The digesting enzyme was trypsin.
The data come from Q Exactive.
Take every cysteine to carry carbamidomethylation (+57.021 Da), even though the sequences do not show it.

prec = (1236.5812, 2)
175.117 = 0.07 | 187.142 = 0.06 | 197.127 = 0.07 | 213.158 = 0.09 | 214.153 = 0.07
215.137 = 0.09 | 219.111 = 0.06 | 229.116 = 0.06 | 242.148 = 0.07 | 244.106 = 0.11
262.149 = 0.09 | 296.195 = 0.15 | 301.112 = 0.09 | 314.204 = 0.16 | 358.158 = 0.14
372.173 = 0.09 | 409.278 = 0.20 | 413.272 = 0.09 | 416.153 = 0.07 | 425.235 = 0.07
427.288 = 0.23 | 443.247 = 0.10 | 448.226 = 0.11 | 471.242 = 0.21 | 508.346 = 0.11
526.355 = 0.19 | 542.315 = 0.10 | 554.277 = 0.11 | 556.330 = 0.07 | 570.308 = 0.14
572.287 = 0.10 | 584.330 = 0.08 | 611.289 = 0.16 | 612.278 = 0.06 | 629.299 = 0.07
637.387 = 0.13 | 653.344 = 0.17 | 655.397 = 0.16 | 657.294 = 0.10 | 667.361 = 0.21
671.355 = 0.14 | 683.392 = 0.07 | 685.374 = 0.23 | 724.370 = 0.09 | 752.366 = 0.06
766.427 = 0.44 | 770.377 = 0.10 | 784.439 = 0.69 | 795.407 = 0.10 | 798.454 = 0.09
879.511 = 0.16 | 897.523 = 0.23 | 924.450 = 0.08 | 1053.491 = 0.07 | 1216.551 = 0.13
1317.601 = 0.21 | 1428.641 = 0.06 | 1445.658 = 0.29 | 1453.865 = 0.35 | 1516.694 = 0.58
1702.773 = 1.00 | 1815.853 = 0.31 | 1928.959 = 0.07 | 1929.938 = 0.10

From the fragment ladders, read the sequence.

The precursor, m/z 1236.5812 with charge state 2+, has neutral mass 2471.148 Da.

y series, C-terminal residue first, counted from water plus a proton (19.018):
y1 175.117: +156.099 = R
y2 262.149: +87.032 = S
y3 448.226: +186.077 = W
y4 611.289: +163.063 = Y
y5 724.370: +113.081 = L/I
y6 795.407: +71.037 = A
y7 924.450: +129.043 = E
y8 1053.491: +129.041 = E
y9 1216.551: +163.060 = Y
y10 1317.601: +101.050 = T
y11 1445.658: +128.057 = Q
y12 1516.694: +71.036 = A
y13 1702.773: +186.079 = W
y14 1815.853: +113.080 = L/I
Difference between MH+ and the last y ion: 656.30 = unidentified residues

b ladder as read from the N-terminus, with a proton (1.007) as the base:
b2 244.106: +243.099 = a gap consistent with D + Q, or E + N, or G + W
b4 416.153: +172.047 = a gap consistent with D + G
b6 657.294: +241.141 = a gap consistent with L/I + Q
b7 770.377: +113.083 = L/I

That gives <243.099><172.047><241.141>LWAQTYEEALYWSR; these steps do not settle the rest. Leu and Ile weigh the same, so both are written L.

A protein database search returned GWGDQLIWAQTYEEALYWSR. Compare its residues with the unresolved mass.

243.099 = GW (calculated 243.101)
172.047 = GD (calculated 172.048)
241.141 = QL (calculated 241.143)
Calculated mass 2471.155 Da; observed 2471.148 Da.

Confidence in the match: very high
Matched peaks:
175.117,y(1) +R
262.149,y(2) +S
448.226,y(3) +W
611.289,y(4) +Y
724.370,y(5) +L
795.407,y(6) +A
924.450,y(7) +E
1053.491,y(8) +E
1216.551,y(9) +Y
1317.601,y(10) +T
1445.658,y(11) +Q
1516.694,y(12) +A
1702.773,y(13) +W
1815.853,y(14) +I
244.106,b(2) +GW
416.153,b(4) +GD
657.294,b(6) +QL
770.377,b(7) +I
1428.641,y(11)-NH3
752.366,b(7)-H2O
629.299,a(6)
301.112,internal-GDQ